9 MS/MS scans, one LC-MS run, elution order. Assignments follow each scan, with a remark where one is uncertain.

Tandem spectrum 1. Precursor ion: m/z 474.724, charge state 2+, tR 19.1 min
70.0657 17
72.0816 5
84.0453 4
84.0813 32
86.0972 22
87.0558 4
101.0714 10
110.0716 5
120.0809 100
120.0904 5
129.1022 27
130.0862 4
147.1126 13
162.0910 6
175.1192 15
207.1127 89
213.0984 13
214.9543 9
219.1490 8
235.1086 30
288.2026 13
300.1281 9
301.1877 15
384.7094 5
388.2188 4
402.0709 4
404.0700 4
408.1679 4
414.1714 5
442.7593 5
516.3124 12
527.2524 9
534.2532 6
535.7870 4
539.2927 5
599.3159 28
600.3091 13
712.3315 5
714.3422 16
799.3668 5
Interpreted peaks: y1 147.1126, y3 301.1877, y4 388.2188, y6 599.3159, y7 714.3422, b2 235.1086, y1-H2O 129.1022, y1-NH3 130.0862, a2 207.1127, imm P 70.0657, imm K-NH3 84.0813, imm N 87.0558, imm F 120.0809
Putative IDs:
  SFN[Deamidated]PNSPGK (confidence 85%)
  SFNPN[Deamidated]SPGK (confidence 15%)

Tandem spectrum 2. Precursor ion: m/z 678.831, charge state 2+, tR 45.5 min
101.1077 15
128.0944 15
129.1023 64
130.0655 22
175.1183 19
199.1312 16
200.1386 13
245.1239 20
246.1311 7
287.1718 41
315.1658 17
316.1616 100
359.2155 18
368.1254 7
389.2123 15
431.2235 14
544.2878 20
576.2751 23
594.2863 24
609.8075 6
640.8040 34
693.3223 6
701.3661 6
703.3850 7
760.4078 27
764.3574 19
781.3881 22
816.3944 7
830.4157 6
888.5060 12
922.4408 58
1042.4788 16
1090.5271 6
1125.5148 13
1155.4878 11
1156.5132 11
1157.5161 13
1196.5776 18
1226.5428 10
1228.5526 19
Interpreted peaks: y1 175.1183, y9 1042.4788, y10 1157.5161, y11 1228.5526, b2 200.1386, b3 315.1658, b7 693.3223, b8 764.3574, y2-NH3 245.1239, y4-NH3 576.2751, a1 101.1077, a3 287.1718
Putative IDs:
  KADGSYAAW[Dioxidation]LSR (confidence 85%)

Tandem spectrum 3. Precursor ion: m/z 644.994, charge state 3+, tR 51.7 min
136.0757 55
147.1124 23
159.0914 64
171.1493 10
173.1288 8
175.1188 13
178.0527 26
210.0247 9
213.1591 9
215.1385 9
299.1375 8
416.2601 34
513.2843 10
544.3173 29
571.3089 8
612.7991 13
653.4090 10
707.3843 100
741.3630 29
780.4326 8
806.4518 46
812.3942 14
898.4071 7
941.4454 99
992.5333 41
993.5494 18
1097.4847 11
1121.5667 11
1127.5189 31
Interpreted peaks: y1 175.1188, y4 416.2601, y5 544.3173, y6 707.3843, y7 806.4518, y8 992.5333, y9 1121.5667, b4 513.2843, b6 741.3630, b7 812.3942, b8 941.4454, b9 1127.5189, imm Y 136.0757, imm W 159.0914
Putative IDs:
  RNLQ[Deamidated]NNAEWVYQGAIR (confidence 40%)
  RN[Deamidated]LQNNAEWVYQGAIR (confidence 35%)
  RNLQNN[Deamidated]AEWVYQGAIR (confidence 10%)
  RNLQN[Deamidated]NAEWVYQGAIR (confidence 10%)

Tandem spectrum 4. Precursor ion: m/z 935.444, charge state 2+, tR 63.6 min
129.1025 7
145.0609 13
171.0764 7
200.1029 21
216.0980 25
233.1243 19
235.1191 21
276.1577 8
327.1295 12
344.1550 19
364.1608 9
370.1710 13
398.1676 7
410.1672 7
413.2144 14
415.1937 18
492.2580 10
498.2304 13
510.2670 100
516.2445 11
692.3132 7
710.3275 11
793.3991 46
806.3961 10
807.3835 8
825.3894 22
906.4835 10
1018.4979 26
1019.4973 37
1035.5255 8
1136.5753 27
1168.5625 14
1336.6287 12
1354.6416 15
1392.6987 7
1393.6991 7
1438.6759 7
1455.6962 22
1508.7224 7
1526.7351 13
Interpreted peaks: none
Putative IDs: no confident match

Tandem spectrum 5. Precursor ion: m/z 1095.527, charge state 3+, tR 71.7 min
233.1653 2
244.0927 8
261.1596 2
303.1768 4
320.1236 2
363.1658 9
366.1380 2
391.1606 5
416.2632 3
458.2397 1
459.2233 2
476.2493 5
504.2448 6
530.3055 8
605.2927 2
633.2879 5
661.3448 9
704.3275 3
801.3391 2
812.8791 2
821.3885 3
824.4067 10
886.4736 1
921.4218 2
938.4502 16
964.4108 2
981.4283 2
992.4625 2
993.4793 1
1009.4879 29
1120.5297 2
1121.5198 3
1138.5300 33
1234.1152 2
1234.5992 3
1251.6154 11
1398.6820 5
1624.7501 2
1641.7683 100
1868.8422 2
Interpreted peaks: y9 1009.4879, y10 1138.5300, y9-NH3 992.4625, y10-H2O 1120.5297, y10-NH3 1121.5198, internal QFS 363.1658
Putative IDs:
  NIEAGKDDGLTDAQQQFSVKETNFSEGNLK at M+1 (confidence 40%)
  N[Deamidated]IEAGKDDGLTDAQQQFSVKETNFSEGNLK (confidence 10%)

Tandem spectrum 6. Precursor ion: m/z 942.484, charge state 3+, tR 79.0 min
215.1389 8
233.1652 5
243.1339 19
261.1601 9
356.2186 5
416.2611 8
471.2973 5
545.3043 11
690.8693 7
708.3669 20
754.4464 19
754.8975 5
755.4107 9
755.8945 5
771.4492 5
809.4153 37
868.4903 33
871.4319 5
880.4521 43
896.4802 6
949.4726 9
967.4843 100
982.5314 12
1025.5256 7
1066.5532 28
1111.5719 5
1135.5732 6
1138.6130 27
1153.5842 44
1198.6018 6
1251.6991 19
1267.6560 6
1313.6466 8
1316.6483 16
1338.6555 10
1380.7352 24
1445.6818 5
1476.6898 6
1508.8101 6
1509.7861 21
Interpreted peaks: y3 416.2611, y4 545.3043, y5 708.3669, y6 809.4153, y7 880.4521, y8 967.4843, y9 1066.5532, y10 1153.5842, y11 1316.6483, b2 243.1339, b3 356.2186, b6 754.4464, b10 1138.6130, b11 1251.6991, b12 1380.7352, b12^2+ 690.8693, b13^2+ 754.8975, y8-H2O 949.4726, y10-H2O 1135.5732, b15-NH3^2+ 871.4319, a2 215.1389
Putative IDs:
  LELELRPTGEIEQYSVSATYELQR at M+1 (confidence 85%)

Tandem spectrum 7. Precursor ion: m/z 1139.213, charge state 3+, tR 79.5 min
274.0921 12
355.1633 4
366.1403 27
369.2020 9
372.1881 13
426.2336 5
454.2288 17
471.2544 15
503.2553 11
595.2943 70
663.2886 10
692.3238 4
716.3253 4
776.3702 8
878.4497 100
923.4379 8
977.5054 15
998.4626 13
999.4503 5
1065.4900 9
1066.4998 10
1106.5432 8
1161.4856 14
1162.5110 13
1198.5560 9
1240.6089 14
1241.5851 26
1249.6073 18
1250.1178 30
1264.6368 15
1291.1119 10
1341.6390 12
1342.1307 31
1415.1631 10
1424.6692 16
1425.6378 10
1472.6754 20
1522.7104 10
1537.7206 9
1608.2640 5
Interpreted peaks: y3 369.2020, y5 595.2943, y8 878.4497, y9 977.5054, y10 1106.5432, y12 1264.6368, y13 1424.6692, y14 1537.7206, y23^2+ 1241.5851, y24^2+ 1291.1119, y25^2+ 1341.6390, y26^2+ 1415.1631, y27^2+ 1472.6754, b4 372.1881, b5 471.2544, b4-NH3 355.1633, b5-NH3 454.2288, b7-NH3 716.3253, y25^2+ iso1 1342.1307
Putative IDs:
  SLGNVN[Deamidated]FTVSAEALESQELC[Carbamidomethyl]GTEVPSVPEHGR at M+1 (confidence 70%)
  SLGNVNFTVSAEALESQELC[Carbamidomethyl]GTEVPSVPEHGR at M+2 (confidence 15%)

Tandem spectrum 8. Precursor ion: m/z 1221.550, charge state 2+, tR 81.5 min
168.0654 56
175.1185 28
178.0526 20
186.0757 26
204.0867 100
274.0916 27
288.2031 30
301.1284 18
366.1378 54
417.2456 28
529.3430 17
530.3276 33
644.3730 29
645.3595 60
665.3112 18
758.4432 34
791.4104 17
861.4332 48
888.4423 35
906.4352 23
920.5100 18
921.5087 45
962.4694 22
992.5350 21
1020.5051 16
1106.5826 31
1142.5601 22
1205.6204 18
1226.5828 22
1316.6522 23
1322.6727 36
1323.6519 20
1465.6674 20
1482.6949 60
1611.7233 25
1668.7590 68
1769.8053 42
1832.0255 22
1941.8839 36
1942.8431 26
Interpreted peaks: y1 175.1185, y2 288.2031, y3 417.2456, y4 530.3276, y5 645.3595, y6 758.4432, y7 921.5087, y8 992.5350, y9 1106.5826, y11 1322.6727, y12 1482.6949, y13 1611.7233, y14 1668.7590, y15 1769.8053, y17 1941.8839, y12-NH3 1465.6674, internal WN 301.1284
Putative IDs:
  SLWNGDTGEC[Carbamidomethyl]TDNAYIDIQ[Deamidated]LR (confidence 99%)

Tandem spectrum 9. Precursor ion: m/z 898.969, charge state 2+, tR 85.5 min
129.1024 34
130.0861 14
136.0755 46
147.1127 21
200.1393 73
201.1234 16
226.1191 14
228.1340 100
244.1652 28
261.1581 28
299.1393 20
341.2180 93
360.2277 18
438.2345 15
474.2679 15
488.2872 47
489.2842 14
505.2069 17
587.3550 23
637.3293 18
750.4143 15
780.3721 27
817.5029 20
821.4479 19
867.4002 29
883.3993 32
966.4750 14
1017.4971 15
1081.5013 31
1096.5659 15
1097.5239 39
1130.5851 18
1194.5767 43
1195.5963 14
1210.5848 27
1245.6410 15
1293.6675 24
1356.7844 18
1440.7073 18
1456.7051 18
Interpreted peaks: y1 147.1127, y4 489.2842, y8 883.3993, y11 1210.5848, y13 1456.7051, b2 228.1340, b3 341.2180, b4 488.2872, b5 587.3550, y1-H2O 129.1024, y1-NH3 130.0861, a2 200.1393, internal LF 261.1581, internal LFV 360.2277
Putative IDs:
  NILFVIDVSGSM[Dioxidation]WGVK (confidence 35%)

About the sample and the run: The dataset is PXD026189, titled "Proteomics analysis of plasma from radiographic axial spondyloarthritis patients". Sampled organism(s): Homo sapiens. Plasma proteomics of biologic-naive axial spondyloarthritis patients before and during treatment with the TNF inhibitor adalimumab, sampled at baseline, day 3-5, week 2 and week 14. Patients were classified as responders or non-responders by ASAS20 at week 14 to find markers of treatment effect and response. Recorded for this sample: material: depleted plasma; treatment: adalimumab; clinical group: axial spondyloarthritis, responder. The digestion used trypsin. Instrument of acquisition: Q Exactive HF.